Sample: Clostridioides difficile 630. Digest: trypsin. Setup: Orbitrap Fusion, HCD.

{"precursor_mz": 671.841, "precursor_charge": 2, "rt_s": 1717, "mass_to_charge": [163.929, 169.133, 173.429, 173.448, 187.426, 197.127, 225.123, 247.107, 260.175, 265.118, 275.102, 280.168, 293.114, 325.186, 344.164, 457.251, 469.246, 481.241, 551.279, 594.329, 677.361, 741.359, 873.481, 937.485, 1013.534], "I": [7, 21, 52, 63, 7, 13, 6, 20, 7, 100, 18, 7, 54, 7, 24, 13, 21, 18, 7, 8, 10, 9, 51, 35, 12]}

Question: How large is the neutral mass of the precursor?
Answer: 1341.667 Da, where the mass equals 2 times (m/z − 1.00728).

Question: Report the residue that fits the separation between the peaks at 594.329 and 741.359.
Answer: The separation is 147.030, consistent with methionine (M) with oxidation at residue mass 147.035.

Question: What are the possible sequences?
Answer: EYIPVM[Oxidation]IYGNK (firm, 99%)

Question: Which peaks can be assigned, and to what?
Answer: 169.13: internal PV-CO, 197.13: internal PV, 265.12: a2, 275.10: b2-H2O, 293.11: b2, 344.16: internal PVM[Oxidation], 457.25: internal IPVM[Oxidation], 469.25: y8++, 481.24: y4, 594.33: y5, 677.36: y6-CH4SO, 741.36: y6, 873.48: y8-CH4SO, 937.49: y8

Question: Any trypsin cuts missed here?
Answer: It has none.

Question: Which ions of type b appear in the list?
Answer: b2.

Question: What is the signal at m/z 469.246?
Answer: The signal at m/z 469.246 is annotated y8++: the last 8 residues (PVMIYGNK), charge 2+.

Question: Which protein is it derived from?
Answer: Phosphopentomutase (deoB, Q18B86), residues 340 to 350.